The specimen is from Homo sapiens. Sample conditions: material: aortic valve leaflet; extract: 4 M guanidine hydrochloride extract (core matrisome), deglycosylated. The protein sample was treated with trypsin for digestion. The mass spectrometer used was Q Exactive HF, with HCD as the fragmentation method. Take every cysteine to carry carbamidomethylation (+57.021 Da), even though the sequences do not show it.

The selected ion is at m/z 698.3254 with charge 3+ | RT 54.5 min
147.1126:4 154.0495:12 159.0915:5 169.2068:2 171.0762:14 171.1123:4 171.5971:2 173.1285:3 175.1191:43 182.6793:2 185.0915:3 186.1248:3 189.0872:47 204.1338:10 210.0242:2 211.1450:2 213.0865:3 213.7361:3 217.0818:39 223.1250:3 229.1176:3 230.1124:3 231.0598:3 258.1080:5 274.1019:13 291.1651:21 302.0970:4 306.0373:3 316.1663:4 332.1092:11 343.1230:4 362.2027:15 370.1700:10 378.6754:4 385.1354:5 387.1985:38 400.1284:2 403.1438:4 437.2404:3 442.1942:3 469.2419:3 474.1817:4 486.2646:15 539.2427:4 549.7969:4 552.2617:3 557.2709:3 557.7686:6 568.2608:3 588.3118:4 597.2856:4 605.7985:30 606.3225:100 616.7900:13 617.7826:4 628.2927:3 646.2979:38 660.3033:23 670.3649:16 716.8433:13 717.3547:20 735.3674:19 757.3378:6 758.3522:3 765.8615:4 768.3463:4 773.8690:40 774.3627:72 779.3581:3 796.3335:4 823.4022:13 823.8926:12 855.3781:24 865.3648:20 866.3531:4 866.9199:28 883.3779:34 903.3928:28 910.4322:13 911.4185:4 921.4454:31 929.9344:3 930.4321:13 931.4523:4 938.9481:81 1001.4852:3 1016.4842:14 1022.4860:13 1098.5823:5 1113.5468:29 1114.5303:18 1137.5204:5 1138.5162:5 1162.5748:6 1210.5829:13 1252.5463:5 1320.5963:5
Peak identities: no assignments
Putative IDs: unknown
Precursor neutral mass: 2091.954 Da